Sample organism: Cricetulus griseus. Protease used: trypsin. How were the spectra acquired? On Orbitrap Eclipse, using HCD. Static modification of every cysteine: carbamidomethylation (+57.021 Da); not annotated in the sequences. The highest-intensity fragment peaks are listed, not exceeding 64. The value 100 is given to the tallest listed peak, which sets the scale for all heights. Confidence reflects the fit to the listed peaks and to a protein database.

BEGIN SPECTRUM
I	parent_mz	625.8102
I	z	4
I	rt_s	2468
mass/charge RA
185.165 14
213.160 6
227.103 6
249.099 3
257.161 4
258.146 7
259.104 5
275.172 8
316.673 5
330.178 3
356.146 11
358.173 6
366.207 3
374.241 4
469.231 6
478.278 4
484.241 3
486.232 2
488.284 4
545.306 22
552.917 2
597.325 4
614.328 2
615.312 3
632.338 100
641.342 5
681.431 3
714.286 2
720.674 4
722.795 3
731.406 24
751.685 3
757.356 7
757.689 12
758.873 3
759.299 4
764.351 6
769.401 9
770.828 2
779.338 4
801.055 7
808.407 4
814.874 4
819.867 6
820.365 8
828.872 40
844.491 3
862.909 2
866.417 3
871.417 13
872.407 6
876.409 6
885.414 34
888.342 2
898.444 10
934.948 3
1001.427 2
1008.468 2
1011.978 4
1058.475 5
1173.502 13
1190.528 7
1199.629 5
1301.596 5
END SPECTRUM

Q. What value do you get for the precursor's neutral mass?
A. Mass (neutral) 2499.212 Da, computed as (m/z − 1.00728) × 4.

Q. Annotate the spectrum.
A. 275.17: y_2 +QK; 374.24: y_3 +V; 488.28: y_4 +N; 545.31: y_5 +G; 632.34: y_6 +S; 316.67: y_6++; 731.41: y_7 +V; 366.21: y_7++; 844.49: y_8 +L; 1199.63: y_11 +PEE; 866.42: y_15++; 1011.98: y_17++ +YQ; 720.67: y_18+++ +H; 801.06: y_20+++ +LQ; 213.16: b_2 +VL; 478.28: b_4 +QH; 641.34: b_5 +Y; 769.40: b_6 +Q; 898.44: b_7 +E; 1058.48: b_8 +C; 1173.50: b_9 +D; 1301.60: b_10 +K; 764.35: b_12++ +PE; 828.87: b_13++ +E; 552.92: b_13+++; 885.41: b_14++ +L; 934.95: b_15++ +V; 257.16: y_2-H2O; 258.15: y_2-NH3; 614.33: y_6-H2O; 615.31: y_6-NH3; 819.87: b_13-H2O++; 820.37: b_13-NH3++; 876.41: b_14-H2O++; 185.17: a_2; 227.10: internal PE; 259.10: internal SGN; 356.15: internal PEE; 358.17: internal VSGN; 469.23: internal PEEL; 484.24: internal KPEE

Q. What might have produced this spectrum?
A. VLQHYQECDKPEELVSGNVQK
Assignment confidence: 0.99

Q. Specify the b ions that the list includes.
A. b2, b4, b5, b6, b7, b8, b9, b10, b12, b13, b14 and b15.

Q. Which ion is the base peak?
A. What appears at m/z 632.338 is y_6, namely the last 6 residues (SGNVQK), charge 1+.